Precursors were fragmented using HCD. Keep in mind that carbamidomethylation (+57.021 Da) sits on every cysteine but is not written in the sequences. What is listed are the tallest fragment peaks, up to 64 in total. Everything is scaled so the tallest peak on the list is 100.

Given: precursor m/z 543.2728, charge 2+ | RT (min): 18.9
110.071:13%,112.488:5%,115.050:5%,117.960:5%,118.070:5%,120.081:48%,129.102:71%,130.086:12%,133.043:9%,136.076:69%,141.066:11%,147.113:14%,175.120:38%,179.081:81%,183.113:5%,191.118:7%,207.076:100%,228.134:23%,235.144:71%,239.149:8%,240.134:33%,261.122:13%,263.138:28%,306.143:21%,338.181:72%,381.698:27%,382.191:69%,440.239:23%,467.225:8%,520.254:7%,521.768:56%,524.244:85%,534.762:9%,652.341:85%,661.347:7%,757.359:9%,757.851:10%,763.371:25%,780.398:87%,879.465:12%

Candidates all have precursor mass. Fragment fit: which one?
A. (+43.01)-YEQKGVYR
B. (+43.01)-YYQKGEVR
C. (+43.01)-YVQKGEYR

C, which is (+43.01)-YVQKGEYR. Match counts for b and y ions: 5 for A, 4 for B and 10 for C.

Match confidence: 99%
Assigned peaks: 175.12 is y1, 338.18 is y2, 467.23 is y3, 524.24 is y4, 652.34 is y5, 780.40 is y6, 879.47 is y7, 440.24 is y7(2+), 207.08 is b1, 306.14 is b2, 763.37 is y6-NH3, 381.70 is y6-H2O(2+), 382.19 is y6-NH3(2+), 179.08 is a1, 534.76 is precursor-NH3(2+), 228.13 is VQ internal, 136.08 is immonium Y